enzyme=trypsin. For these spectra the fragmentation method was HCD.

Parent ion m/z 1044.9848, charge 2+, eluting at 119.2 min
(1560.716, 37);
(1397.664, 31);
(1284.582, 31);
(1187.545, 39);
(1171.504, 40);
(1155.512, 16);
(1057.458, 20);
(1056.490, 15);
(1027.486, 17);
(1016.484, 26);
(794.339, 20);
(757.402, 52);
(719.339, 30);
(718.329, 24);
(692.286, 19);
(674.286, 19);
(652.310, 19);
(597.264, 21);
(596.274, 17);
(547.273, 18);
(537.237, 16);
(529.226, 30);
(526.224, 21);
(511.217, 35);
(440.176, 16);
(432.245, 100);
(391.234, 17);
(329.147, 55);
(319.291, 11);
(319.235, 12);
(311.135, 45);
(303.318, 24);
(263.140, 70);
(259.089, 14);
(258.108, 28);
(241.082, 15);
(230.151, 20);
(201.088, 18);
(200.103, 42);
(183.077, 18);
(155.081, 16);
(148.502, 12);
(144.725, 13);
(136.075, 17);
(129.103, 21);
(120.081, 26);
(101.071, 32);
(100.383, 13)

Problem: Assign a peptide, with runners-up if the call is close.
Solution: EAQEAYLLDFEGAC[+57.0215]TKPF (near certain, 99%)

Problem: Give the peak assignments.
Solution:
| m/z | ion |
|---|---|
| 263.140 | y2 |
| 329.147 | b3 |
| 311.135 | b3-18 |
| 200.103 | internal AQ |
| 1171.504 | y10 |
| 1560.716 | y13 |
| 511.217 | b5-18 |
| 101.071 | Imm-Q |
| 1397.664 | y12 |
| 1284.582 | y11 |
| 529.226 | b5 |
| 258.108 | internal QE |
| 120.081 | Imm-F |
| 230.151 | internal TK |
| 692.286 | b6 |
| 674.286 | b6-18 |
| 652.310 | y5 |
| 183.077 | b2-18 |
| 201.088 | b2 |
| 136.075 | Imm-Y |
| 391.234 | y3 |
| 440.176 | b4-18 |
| 1056.490 | y9 |

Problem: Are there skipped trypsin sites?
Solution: The peptide contains none.